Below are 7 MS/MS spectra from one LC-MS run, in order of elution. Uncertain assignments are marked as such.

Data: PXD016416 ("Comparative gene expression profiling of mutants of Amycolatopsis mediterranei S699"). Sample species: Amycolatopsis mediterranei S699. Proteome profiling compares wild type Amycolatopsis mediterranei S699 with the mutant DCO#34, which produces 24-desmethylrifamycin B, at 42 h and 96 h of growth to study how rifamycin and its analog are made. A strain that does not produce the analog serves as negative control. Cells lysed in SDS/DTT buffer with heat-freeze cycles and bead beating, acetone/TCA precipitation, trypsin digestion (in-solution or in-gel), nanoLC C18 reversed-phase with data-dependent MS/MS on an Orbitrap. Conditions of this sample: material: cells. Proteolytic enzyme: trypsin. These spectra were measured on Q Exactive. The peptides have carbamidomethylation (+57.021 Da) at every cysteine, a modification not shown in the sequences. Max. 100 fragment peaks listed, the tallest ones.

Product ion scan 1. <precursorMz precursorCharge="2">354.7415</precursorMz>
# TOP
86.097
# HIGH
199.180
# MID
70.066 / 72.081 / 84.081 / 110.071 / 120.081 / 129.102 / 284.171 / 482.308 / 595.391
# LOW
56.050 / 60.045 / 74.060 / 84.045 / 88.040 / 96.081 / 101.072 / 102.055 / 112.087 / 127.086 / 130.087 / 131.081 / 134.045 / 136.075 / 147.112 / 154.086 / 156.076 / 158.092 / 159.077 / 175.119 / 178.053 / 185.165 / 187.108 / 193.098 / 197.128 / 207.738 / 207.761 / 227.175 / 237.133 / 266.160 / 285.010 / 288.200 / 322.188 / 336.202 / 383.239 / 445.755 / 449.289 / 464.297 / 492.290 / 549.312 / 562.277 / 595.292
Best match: not identified
Neutral mass: 707.468 Da

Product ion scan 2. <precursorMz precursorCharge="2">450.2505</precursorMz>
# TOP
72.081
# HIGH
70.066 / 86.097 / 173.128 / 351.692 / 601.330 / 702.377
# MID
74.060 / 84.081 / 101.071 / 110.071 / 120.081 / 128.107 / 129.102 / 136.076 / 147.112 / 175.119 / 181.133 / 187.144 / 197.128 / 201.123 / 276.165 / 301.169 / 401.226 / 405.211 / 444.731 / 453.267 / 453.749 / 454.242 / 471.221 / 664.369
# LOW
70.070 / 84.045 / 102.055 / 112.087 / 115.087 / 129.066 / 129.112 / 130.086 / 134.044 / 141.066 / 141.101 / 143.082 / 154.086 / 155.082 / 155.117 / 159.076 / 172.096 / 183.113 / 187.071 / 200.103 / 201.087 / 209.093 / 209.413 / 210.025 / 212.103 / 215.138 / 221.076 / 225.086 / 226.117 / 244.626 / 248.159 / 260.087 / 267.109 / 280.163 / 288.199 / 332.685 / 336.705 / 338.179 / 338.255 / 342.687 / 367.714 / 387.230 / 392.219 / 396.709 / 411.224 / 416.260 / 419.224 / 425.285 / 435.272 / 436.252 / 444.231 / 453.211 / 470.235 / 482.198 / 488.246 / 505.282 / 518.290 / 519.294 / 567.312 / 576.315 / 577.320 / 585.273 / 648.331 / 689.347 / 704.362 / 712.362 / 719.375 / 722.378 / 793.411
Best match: none found
Neutral mass: 898.486 Da

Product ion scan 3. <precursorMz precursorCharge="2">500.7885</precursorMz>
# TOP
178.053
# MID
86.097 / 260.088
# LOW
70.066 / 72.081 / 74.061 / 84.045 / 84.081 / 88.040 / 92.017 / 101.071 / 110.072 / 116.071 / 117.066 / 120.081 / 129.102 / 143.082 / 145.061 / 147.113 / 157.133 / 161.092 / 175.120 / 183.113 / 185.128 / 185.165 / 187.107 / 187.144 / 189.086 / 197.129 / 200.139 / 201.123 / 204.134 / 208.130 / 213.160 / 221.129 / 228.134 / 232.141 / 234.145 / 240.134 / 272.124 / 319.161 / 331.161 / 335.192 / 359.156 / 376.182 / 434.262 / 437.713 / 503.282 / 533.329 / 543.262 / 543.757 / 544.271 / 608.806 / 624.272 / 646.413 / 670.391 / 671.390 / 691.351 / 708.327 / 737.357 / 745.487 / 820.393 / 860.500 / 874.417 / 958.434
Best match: none found
Neutral mass: 999.562 Da

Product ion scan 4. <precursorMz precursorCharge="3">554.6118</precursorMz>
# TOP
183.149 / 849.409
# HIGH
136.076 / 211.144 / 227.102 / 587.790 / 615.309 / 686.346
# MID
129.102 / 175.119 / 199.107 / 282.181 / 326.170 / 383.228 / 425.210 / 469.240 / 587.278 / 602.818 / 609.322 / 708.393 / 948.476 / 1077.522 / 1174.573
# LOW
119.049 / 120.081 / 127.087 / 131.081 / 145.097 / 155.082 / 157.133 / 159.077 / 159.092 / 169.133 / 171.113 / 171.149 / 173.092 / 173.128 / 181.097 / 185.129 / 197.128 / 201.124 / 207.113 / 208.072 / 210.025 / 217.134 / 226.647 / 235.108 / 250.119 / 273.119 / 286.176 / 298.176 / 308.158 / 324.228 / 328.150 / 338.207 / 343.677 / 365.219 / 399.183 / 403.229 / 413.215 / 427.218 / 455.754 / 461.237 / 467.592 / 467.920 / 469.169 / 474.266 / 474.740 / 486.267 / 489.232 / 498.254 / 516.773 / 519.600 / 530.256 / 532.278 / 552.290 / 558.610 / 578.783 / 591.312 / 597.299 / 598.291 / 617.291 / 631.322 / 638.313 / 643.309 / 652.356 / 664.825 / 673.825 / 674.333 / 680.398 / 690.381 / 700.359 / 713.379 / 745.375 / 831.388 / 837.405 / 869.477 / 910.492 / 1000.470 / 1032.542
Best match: no confident match
Neutral mass: 1660.814 Da

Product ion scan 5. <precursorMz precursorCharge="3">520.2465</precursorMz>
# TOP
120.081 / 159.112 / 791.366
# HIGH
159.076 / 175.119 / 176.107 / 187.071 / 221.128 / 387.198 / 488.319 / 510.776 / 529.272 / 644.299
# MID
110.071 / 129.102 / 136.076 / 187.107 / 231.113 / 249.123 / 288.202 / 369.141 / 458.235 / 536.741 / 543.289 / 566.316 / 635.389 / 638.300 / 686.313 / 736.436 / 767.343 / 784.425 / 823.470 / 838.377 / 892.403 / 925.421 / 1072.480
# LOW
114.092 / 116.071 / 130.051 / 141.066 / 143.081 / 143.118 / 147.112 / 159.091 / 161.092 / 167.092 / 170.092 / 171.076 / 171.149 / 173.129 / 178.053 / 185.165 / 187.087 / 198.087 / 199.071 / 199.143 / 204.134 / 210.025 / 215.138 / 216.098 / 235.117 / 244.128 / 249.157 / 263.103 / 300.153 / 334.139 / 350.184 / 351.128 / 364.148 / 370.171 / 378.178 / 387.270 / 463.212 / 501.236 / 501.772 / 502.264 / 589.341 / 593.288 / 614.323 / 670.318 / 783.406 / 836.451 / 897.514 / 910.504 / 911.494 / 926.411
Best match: no peptide assigned
Neutral mass: 1557.718 Da

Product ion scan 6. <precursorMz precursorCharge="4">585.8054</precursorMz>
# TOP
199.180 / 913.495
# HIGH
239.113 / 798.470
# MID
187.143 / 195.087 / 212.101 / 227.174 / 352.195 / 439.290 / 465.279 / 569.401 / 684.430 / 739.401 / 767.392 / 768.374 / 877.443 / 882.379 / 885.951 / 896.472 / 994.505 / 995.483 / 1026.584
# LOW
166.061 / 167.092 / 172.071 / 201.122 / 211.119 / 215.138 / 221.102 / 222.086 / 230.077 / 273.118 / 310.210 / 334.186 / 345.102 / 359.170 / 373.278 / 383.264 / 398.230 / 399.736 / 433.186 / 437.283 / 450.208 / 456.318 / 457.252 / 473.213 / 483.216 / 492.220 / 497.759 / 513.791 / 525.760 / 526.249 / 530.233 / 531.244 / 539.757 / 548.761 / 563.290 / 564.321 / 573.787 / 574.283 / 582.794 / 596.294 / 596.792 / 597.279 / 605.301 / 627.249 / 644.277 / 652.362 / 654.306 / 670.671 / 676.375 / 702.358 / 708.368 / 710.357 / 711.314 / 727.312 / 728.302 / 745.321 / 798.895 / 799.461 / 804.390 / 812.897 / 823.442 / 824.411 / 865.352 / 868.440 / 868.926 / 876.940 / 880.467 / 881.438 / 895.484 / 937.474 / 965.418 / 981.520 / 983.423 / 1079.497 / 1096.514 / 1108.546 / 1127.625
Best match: no reliable match
Neutral mass: 2339.192 Da

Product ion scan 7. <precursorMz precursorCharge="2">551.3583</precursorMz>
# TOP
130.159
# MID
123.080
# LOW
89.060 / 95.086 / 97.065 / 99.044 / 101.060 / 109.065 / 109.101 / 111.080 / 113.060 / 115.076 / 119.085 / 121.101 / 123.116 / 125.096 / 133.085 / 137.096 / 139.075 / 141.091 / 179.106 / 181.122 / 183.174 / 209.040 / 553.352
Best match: unknown
Neutral mass: 1100.702 Da